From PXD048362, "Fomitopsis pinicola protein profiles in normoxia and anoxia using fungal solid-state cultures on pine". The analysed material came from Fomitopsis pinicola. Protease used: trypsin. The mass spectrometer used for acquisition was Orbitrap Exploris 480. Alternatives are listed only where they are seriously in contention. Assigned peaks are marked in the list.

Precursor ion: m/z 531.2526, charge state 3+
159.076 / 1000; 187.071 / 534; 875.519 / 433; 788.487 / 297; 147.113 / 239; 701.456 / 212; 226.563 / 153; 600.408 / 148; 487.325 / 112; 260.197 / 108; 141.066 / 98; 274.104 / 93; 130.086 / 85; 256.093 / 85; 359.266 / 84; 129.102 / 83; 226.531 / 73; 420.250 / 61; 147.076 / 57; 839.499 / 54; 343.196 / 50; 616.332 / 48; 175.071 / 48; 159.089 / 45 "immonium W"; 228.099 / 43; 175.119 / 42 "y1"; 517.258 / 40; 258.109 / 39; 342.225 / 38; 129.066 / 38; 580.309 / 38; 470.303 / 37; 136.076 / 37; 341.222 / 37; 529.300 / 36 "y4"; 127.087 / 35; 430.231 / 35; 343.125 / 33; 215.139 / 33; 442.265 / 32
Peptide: VWGEDAEEFKPER
Probability: 60%
Close rivals: another sequence or form (40%)
Probable co-eluting peptide: DASSTLQVIK (2+, m/z 531.30): y1 at 147.113 | b2 at 187.071 | y2 at 260.197 | b3 at 274.104 | y3 at 359.266 | y4 at 487.325 | y5 at 600.408 | y6 at 701.456 | y7 at 788.487 | y8 at 875.519